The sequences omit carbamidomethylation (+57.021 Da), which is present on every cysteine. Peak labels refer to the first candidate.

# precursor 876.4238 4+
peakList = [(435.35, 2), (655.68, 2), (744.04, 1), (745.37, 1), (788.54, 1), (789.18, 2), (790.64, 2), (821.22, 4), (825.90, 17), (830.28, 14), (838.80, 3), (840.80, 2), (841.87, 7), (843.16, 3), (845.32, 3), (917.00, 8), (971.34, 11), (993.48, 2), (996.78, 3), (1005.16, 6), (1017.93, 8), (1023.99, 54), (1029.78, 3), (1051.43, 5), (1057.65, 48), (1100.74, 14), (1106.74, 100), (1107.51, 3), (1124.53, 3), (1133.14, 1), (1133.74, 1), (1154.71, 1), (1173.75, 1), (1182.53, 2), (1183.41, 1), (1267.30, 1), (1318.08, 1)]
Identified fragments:
y23³⁺: 845.32
y28³⁺: 1023.99
b20²⁺: 1057.65
y18-H3PO4²⁺: 996.78
y28-H2O³⁺ or y28-NH3³⁺: 1017.93
Peptide matches: {"GEFTGTYITAVTATSNEIKES(+79.97)PLHGTQNTINK": "35%", "GEFTGTYITAVTATS(+79.97)NEIKESPLHGTQNTINK": "15%", "GEFTGTYITAVTATSNEIKESPLHGTQNT(+79.97)INK": "5%", "GEFTGTYITAVTATSNEIKESPLHGT(+79.97)QNTINK": "5%"}
The site of the modification is ambiguous.
Precursor neutral mass: 3501.666 Da

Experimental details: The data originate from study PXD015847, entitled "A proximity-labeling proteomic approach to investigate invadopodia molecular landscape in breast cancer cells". The origin of the sample is Homo sapiens. Sample details: strain: MDA-MB-231; material: cells; extract: avidin pulldown of biotinylated proteins. Proteins were cut into peptides with trypsin. Measured on LTQ Orbitrap Velos. MS2 resolution: low (0.5 m/z tolerance).